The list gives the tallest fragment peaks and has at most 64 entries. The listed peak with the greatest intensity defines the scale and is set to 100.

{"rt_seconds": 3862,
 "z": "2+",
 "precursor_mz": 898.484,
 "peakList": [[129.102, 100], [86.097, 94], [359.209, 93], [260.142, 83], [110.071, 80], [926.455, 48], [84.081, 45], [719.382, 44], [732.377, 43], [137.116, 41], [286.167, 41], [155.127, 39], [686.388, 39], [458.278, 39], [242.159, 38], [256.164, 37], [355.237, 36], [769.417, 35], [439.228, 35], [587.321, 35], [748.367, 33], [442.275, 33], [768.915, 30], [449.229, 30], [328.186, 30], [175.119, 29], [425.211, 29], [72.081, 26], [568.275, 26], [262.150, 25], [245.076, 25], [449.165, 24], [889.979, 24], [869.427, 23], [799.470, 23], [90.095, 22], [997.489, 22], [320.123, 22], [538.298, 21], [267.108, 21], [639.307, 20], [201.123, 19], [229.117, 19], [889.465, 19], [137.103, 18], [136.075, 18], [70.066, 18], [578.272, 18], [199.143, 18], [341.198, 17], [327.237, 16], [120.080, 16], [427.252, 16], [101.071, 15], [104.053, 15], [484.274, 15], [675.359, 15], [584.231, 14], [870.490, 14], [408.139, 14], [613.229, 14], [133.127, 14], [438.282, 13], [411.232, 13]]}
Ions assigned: y1 = 175.119 | y2 = 262.150 | y3 = 425.211 | y4 = 538.298 | y5 = 675.359 | y6 = 732.377 | y7 = 869.427 | y8 = 926.455 | y9 = 997.489 | y13++ = 719.382 | y14++ = 768.915 | b2 = 260.142 | b3 = 359.209 | b4 = 458.278 | b5 = 587.321 | b6 = 686.388 | b7 = 799.470 | b3-H2O = 341.198 | int VV = 199.143 | int VE-CO = 201.123 | int VE = 229.117 | int KVV = 327.237 | int VVE = 328.186 | int VVEV = 427.252 | immonium V = 72.081 | immonium K-NH3 = 84.081 | immonium L/I = 86.097 | immonium M = 104.053 | immonium H = 110.071 | immonium Y = 136.075 | y14++ iso1 = 769.417
Proposed sequence: MKVVEVLAGHGHLYSR (confident)
PTMs: none
Cleavages seen: 14 of 15
Source protein: Fatty acid synthase (FASN, P49327)
Observed mass: 1794.953 Da
Stretches of unproven order: M1-K2

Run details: Biological source: Homo sapiens. Sample conditions: strain: U2OS; material: cells; extract: cytosolic fraction; method: SILAC labelling, Q Exactive. Digestion was done with trypsin. Tandem mass spectra were obtained by HCD.